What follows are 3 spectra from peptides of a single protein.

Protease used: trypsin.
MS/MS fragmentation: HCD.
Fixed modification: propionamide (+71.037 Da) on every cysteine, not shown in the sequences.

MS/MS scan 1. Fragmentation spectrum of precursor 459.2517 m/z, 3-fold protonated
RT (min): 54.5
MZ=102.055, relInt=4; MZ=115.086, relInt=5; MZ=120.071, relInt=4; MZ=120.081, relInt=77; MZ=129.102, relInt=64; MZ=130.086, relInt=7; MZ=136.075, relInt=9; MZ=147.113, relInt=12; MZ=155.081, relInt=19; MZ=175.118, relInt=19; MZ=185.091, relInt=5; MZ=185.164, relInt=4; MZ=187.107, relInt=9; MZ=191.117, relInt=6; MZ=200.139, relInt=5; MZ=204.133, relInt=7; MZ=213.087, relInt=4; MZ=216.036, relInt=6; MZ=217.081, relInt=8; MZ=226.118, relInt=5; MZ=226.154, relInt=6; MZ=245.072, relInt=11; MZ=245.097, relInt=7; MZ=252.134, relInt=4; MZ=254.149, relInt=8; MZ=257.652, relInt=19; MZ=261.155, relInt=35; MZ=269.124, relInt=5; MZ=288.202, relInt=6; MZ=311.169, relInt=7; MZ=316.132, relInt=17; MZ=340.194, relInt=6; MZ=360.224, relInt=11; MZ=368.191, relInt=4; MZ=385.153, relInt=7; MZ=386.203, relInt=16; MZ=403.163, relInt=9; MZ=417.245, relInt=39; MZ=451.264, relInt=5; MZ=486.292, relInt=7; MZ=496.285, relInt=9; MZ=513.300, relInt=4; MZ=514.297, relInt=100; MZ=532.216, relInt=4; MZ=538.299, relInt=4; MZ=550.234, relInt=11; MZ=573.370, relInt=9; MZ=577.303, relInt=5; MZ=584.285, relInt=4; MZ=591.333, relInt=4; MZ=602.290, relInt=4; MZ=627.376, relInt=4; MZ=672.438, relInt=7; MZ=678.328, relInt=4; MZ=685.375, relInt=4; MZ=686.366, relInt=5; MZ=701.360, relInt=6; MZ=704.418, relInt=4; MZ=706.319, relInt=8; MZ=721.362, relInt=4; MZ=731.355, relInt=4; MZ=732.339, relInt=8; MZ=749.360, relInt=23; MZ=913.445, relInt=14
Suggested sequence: AKPM[Oxidation]ASFLPGVGGK - near certain, 99%
Explained peaks:
514.297	y6
120.081	imm(F)
129.102	y1-H2O
417.245	y5
261.155	y3
749.360	b7
257.652	y6++
155.081	int PG
316.132	int PM[Oxidation]A
147.113	y1
360.224	y4
550.234	int PM[Oxidation]ASF
403.163	int PM[Oxidation]AS
187.107	y2-NH3
254.149	int PGV
732.339	b7-NH3
245.097	int PM[Oxidation]
130.086	y1-NH3
311.169	int PGVG
204.133	y2
226.154	int KP
451.264	b5-CH4SO
200.139	b2
602.290	b6
538.299	b6-CH4SO
731.355	b7-H2O
627.376	y7
368.191	int PGVGG
584.285	b6-H2O

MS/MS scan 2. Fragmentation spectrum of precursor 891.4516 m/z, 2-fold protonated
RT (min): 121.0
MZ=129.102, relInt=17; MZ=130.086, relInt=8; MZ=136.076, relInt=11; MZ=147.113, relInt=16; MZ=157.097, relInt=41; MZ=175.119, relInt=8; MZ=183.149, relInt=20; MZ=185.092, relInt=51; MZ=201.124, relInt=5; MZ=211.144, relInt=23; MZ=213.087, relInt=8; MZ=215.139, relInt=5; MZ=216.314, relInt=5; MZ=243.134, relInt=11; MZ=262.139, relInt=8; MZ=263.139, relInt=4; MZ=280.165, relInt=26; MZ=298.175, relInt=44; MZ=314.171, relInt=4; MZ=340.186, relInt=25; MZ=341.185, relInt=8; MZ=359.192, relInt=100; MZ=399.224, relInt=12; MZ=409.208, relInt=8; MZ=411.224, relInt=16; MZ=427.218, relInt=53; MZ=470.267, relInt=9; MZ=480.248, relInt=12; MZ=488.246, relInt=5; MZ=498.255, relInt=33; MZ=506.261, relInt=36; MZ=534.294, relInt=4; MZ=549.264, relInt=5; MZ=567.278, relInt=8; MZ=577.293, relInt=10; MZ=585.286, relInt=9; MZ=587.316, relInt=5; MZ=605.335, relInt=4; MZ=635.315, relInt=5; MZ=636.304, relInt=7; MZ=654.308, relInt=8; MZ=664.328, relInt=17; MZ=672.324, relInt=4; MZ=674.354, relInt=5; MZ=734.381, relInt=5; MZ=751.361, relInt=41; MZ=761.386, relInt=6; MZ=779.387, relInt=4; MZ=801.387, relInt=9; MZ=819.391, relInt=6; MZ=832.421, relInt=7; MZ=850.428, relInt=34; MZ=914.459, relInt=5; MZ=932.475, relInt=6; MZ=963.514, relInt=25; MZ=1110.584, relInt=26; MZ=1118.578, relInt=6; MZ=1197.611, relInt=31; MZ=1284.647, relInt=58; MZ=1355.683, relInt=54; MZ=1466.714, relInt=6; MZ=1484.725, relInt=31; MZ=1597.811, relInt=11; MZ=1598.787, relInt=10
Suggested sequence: SPLEASSFIVSSAFPDK - near certain, 99%
Explained peaks:
359.192	y3
1284.647	y12
1355.683	y13
427.218	b4
185.092	b2
298.175	b3
157.097	a2
751.361	y7
506.261	y4
850.428	y8
498.255	b5
1484.725	y14
1197.611	y11
1110.584	y10
280.165	b3-H2O
963.514	y9
340.186	int PLE
211.144	int PL
183.149	int PL-CO
129.102	y1-H2O
664.328	y6
147.113	y1
411.224	int PLEA
399.224	a4
480.248	b5-H2O
243.134	int LE
1597.811	y15
577.293	y5
585.286	b6
341.185	y3-H2O
213.087	int PD
654.308	b7-H2O
262.139	y2
409.208	b4-H2O
130.086	y1-NH3
567.278	b6-H2O
832.421	y8-H2O
1466.714	y14-H2O
932.475	b9
1118.578	b11
819.391	b8
215.139	int LE-CO
488.246	y4-H2O
914.459	b9-H2O
314.171	int LEA
672.324	b7

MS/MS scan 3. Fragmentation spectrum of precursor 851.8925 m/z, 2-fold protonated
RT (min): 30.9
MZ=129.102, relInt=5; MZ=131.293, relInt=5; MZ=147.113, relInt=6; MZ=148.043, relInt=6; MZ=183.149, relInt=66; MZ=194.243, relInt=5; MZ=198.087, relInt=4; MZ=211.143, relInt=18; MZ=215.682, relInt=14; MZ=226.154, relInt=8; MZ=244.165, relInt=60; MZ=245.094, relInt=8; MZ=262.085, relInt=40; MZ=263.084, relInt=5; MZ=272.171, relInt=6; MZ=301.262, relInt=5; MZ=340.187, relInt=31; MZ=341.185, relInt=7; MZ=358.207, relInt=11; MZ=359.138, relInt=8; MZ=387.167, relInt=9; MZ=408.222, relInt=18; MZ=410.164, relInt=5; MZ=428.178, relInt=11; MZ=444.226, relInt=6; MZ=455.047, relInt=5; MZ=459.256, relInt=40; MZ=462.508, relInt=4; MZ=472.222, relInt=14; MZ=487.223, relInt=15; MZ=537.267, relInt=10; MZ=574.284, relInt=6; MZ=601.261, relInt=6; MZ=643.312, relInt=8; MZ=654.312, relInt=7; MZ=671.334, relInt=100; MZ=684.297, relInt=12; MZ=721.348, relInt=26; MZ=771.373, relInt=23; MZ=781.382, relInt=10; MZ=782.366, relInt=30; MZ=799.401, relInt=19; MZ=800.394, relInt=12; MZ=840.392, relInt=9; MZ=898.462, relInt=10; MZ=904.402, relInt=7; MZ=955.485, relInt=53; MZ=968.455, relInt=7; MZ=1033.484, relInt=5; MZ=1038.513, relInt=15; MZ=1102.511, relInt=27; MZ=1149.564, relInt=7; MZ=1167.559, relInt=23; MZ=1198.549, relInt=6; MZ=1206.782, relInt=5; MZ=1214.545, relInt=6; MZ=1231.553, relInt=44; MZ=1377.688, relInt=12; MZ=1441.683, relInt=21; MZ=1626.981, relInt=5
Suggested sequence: GGM[Oxidation]PVEM[Oxidation]GIQPDTNPK - near certain, 99%
Explained peaks:
671.334	y6
244.165	y2
262.085	b3
459.256	y4
782.366	y7-NH3
721.348	y13++
1441.683	y13
799.401	y7
428.178	int PDTN
358.207	y3
781.382	y7-H2O
840.392	b9-CH4SO
245.094	int M[Oxidation]P
226.154	y2-H2O
643.312	int PVEM[Oxidation]GI
359.138	b4
341.185	y3-NH3
654.312	y6-NH3
968.455	b10-CH4SO
574.284	y5
147.113	y1
129.102	y1-H2O
198.087	b3-CH4SO

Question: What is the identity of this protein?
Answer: Uncharacterized protein (PANT1444_LOCUS6534, A0A7S0EF01, Phaeocystis antarctica).

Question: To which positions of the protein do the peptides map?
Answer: AKPMASFLPGVGGK (134-147), GGMPVEMGIQPDTNPK (499-514), SPLEASSFIVSSAFPDK (1084-1100).

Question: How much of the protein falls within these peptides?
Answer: The sequence coverage is 47 of 1226 residues, equal to 4%.